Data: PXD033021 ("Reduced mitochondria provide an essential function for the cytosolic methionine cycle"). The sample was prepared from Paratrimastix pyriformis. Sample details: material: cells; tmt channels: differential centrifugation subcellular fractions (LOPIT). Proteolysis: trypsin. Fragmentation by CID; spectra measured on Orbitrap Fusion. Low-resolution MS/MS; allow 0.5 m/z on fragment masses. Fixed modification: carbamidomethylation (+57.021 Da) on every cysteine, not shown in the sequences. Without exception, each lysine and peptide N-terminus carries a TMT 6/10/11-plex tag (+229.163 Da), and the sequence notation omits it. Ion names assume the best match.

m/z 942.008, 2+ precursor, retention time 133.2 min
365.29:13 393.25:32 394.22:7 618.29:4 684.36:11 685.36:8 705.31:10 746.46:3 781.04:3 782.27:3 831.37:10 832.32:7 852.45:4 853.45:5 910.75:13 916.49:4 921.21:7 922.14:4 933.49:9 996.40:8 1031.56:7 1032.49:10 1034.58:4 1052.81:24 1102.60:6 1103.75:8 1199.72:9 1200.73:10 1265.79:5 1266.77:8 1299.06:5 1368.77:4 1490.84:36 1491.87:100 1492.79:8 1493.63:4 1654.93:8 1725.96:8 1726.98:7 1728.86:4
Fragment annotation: y6 at 684.36, y7 +F at 831.37, y9 +SI at 1031.56, y10 +A at 1102.60, y11 +Y at 1265.79, y13 +PQ at 1490.84, b1 +Y at 393.25, b3 +PQ at 618.29, b5 +YA at 852.45, b8 +SIF at 1199.72, b7-H2O at 1034.58, a1 at 365.29, b1 iso1 at 394.22
Ranking: {"YPQYASIFPAPFPR": "strong"}
Chemical formula: C90[13C]4H132N19[15N]O21 | Calculated mass: 1881.9980 Da | Explained intensity: 34% | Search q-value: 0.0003 | Protein match: Mitogen-activated protein kinase (PAPYR_5954, A0ABQ8UGA1) | Organism: Paratrimastix pyriformis | Residues whose order the peaks leave open: P2-Q3, S6-I7, P9-R14